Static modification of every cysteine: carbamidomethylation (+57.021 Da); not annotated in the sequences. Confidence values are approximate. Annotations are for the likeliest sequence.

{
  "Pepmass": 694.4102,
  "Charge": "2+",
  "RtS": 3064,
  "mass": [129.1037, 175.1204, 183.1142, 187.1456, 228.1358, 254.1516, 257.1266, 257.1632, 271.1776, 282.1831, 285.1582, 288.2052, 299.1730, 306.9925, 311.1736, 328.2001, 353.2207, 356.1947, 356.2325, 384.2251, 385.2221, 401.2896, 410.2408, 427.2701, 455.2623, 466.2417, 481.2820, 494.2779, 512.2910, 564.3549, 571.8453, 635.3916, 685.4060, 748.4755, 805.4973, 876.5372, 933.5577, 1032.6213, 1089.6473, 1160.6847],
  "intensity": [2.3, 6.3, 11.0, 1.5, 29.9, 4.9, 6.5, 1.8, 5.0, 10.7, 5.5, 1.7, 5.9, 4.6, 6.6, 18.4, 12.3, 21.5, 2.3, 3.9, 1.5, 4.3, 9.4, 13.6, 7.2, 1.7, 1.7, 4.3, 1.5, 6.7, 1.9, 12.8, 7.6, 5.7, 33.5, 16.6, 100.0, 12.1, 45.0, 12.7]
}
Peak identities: y(1)+ (175.12) | b(3)+ (228.14) | y(2)-NH3+ (271.18) | internal GVAG (285.16) | y(2)+ (288.21) | b(4)+ (299.17) | a(5)+ (328.20) | b(5)+ (356.19) | y(3)+ (401.29) | a(6)+ (427.27) | b(6)+ (455.26) | b(7)-H2O+ (494.28) | b(7)+ (512.29) | y(4)+ (564.35) | y(5)+ (635.39) | prec-H2O++ (685.41) | y(6)+ (748.48) | y(7)+ (805.50) | y(8)+ (876.54) | y(9)+ (933.56) | y(10)+ (1032.62) | y(11)+ (1089.65) | y(12)+ (1160.68)
Interpretation: AGVAGVGAGLAYLIR, 99%
PTMs: none
Theoretical neutral mass: 1386.7983 Da
Mass error: +5.4 ppm
Cleavages seen: 12 of 14
Species: Homo sapiens
Precursor neutral mass: 1386.806 Da
Order taken from the database: A1-V3

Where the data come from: Biological source: Homo sapiens. Fragmentation technique: HCD.